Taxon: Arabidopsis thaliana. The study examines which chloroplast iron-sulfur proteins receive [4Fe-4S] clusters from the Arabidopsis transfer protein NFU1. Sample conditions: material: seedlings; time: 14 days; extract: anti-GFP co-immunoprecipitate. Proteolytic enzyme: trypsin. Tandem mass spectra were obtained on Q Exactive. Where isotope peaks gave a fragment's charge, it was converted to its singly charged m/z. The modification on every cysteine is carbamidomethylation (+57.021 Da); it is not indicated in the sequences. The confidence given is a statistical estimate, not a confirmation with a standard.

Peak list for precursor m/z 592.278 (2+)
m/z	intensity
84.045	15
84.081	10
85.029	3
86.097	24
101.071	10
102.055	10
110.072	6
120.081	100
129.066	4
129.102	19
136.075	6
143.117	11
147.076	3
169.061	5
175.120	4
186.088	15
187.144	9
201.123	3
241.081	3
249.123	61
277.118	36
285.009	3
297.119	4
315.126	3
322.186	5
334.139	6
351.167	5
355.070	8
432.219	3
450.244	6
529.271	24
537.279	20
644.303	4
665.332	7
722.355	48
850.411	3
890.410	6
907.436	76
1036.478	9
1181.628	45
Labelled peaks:
322.186	y2 +RF
450.244	y3 +Q
537.279	y4 +S
665.332	y5 +Q
722.355	y6 +G
850.411	y7 +Q
907.436	y8 +G
1036.478	y9 +E
277.118	b2 +FE
334.139	b3 +G
890.410	y8-NH3
249.123	a2
186.088	internal GQ
297.119	internal EGQ-H2O
315.126	internal EGQ
84.045	immonium E-H2O
101.071	immonium Q
102.055	immonium E
120.081	immonium F
Likeliest peptide: FEGQGQSQRF
Estimated probability: 99%
Modified residues: none
Elemental formula: C51H74N16O17
Theoretical neutral mass: 1182.5418 Da
Bonds covered: 8 of 9
Neutral mass: 1182.541 Da
Cleavage: one end was not made by the enzyme